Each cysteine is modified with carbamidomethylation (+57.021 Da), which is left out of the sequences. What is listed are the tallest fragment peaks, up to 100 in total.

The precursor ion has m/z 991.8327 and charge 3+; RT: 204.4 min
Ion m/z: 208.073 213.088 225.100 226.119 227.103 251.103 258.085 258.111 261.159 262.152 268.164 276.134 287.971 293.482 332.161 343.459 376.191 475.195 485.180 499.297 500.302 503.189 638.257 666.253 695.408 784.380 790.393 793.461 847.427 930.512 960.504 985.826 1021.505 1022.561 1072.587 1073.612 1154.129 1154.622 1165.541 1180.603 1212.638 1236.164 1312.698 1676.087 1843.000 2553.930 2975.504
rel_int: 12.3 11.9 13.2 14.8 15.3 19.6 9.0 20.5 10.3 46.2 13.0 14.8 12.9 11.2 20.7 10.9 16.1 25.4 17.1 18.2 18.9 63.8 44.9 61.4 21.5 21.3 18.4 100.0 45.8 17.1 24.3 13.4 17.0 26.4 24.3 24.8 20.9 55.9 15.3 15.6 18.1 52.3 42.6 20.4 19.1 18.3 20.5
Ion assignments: y2 +SR = 262.152, y3 +N = 376.191, y7 = 790.393, y8 +G = 847.427, y9 +L = 960.504, y10 +I = 1073.612, y14++ = 793.461, y19++ = 1072.587, y20++ +Y = 1154.129, b4 = 503.189, b5 +Y = 666.253, b4-H2O = 485.180, a2 = 251.103, a4 = 475.195, a5 = 638.257, precursor-NH3+++ = 985.826, int(SH) = 225.100, y20++ iso1 = 1154.622
Best hit: DYSHYYTTIQDLRDKILGATIENSR selected as M+1
Estimated confidence: 80%
Also possible: DYSHYYTTIQ(deam)DLRDKILGATIENSR (confidence 10%)
Protein match: Keratin, type I cytoskeletal 19 (KRT19, P08727)
Position in protein: 126-150
Species: Homo sapiens

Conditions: The sample was sourced from Homo sapiens. Experimental condition: material: colon mucosa biopsy; clinical group: rheumatoid arthritis, gastrointestinal healthy; method: label-free LC-MS/MS, Q Exactive Plus, positive DDA. Peptides were produced with trypsin as the protease. Ions fragmented via HCD.